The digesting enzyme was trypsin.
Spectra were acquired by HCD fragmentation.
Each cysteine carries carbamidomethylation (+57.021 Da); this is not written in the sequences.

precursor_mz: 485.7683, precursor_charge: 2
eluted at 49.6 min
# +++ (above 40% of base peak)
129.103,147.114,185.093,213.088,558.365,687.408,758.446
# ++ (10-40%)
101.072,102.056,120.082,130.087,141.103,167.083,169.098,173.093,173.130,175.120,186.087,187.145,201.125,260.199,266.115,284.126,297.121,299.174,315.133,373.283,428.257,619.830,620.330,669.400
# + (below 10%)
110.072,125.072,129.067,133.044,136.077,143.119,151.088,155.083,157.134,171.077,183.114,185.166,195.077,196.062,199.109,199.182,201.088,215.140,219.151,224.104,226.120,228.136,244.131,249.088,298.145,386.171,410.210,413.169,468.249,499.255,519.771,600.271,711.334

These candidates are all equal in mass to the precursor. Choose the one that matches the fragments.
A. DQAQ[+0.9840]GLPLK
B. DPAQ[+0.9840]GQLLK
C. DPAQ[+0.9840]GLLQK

DPAQ[+0.9840]GQLLK, labeled B.

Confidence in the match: 0.99
Identified fragments:
- 147.114: y1
- 260.199: y2
- 373.283: y3
- 558.365: y5
- 687.408: y6
- 758.446: y7
- 428.257: y8++
- 213.088: b2
- 284.126: b3
- 413.169: b4
- 711.334: b7
- 129.103: y1-H2O
- 130.087: y1-NH3
- 195.077: b2-H2O
- 266.115: b3-H2O
- 185.093: a2
- 141.103: internal-PA-CO
- 169.098: internal-PA
- 173.093: internal-AQ[+0.9840]-CO
- 186.087: internal-GQ
- 201.088: internal-AQ[+0.9840]
- 299.174: internal-GQL
- 315.133: internal-Q[+0.9840]GQ
- 386.171: internal-AQ[+0.9840]GQ
- 101.072: immonium Q